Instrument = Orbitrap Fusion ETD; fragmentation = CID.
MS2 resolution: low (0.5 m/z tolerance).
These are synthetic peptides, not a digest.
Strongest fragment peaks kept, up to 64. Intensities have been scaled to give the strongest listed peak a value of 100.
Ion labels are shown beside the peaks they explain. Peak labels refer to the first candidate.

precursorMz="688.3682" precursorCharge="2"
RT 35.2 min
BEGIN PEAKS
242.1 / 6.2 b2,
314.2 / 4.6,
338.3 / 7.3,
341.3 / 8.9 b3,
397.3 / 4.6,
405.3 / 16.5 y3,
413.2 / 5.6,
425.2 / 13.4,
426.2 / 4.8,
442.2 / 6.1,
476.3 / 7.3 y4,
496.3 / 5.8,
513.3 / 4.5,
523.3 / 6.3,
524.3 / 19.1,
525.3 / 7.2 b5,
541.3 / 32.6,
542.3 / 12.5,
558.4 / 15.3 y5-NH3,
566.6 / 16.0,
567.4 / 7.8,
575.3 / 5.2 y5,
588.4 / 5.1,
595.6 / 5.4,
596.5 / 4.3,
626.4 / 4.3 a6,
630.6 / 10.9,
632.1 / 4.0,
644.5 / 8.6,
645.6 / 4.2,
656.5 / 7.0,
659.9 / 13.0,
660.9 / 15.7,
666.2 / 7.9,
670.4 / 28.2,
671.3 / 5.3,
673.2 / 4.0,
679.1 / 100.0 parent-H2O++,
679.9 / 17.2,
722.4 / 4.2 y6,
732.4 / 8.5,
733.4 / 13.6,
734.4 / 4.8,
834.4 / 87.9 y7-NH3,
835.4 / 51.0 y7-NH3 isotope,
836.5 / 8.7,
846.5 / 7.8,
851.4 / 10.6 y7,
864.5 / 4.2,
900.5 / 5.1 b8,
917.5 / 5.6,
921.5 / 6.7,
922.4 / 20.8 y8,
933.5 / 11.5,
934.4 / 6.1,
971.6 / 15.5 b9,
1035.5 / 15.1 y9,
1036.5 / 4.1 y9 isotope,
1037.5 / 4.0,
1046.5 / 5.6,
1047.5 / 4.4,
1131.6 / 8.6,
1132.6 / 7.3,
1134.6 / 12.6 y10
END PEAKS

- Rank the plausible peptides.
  {"QLVLAEM[+15.9949]VATER": 0.98}

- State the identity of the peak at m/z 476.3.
  Identity of m/z 476.3: y4 - the last 4 residues (ATER), charge 1+.

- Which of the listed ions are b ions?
  b2, b3, b5, b8 and b9.